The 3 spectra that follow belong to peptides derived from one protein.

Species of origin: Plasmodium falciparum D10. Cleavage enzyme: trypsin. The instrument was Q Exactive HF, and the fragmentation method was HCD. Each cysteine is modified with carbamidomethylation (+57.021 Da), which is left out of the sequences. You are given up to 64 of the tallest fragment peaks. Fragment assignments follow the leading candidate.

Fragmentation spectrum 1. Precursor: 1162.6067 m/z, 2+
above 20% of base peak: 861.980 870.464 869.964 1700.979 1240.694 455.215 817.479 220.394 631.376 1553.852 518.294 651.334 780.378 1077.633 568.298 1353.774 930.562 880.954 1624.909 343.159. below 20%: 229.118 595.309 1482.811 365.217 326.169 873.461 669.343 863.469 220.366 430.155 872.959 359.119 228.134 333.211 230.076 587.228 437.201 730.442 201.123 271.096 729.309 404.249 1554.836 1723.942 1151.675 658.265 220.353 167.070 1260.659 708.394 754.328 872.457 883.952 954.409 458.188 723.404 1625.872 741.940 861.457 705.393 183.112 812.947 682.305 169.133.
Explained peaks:
333.211 y3 +SVK
404.249 y4 +A
518.294 y5 +N
631.376 y6 +I
730.442 y7 +V
817.479 y8 +S
930.562 y9 +L
1077.633 y10 +F
1240.694 y11 +Y
1353.774 y12 +I
1482.811 y13 +E
1553.852 y14 +A
1624.909 y15 +A
812.947 y15++
229.118 b2 +LD
682.305 b6-H2O
754.328 b7-NH3
954.409 b9-NH3
201.123 a2
343.159 DLN internal
359.119 NDE internal
430.155 NDEA internal
458.188 DLND internal
Proposed peptide: LDLNDEAAEIYFLSVINASVK, high

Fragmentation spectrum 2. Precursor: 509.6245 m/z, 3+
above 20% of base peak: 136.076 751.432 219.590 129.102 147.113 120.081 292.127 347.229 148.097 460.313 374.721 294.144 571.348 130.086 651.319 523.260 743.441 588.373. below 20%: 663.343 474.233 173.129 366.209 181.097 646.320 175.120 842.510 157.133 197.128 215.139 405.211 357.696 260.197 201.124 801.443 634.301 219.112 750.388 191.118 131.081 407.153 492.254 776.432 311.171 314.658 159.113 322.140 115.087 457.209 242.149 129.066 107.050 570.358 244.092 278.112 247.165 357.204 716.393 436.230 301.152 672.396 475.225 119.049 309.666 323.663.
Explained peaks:
147.113 y1 +K
260.197 y2 +I
347.229 y3 +S
460.313 y4 +L
588.373 y5 +Q
751.432 y6 +Y
129.102 b2++ +KK
663.343 b5 +YNE
776.432 b6 +I
130.086 y1-NH3
570.358 y5-H2O
571.348 y5-NH3
646.320 b5-NH3
323.663 b5-NH3++
173.129 LS-CO internal
201.124 LS internal
242.149 QL internal
244.092 NE internal
278.112 YN internal
292.127 YQ internal
405.211 IYQ internal
407.153 YNE internal
136.076 imm(Y)
Proposed peptide: KKYNEIYQLSIK, high

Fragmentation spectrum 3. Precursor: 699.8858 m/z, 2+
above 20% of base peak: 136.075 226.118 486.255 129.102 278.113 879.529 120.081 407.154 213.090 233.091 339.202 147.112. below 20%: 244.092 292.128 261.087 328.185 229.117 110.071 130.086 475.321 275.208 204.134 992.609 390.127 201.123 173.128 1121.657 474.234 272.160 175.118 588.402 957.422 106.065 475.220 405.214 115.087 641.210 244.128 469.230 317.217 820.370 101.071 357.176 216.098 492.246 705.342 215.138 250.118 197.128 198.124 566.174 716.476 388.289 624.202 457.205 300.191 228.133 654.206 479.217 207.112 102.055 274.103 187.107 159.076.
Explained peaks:
147.112 y1 +K
275.208 y2 +K
388.289 y3 +I
475.321 y4 +S
588.402 y5 +L
716.476 y6 +Q
879.529 y7 +Y
992.609 y8 +I
1121.657 y9 +E
278.113 b2 +YN
407.154 b3 +E
129.102 y1-H2O
130.086 y1-NH3
261.087 b2-NH3
390.127 b3-NH3
250.118 a2
357.176 NEI internal
405.214 IYQ internal
492.246 YQLS internal
101.071 imm(Q)
102.055 imm(E)
136.075 imm(Y)
Proposed peptide: YNEIYQLSIKK, high

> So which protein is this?
phosphatidylinositol 3-kinase (PF3D7_0515300, Q8I3V5).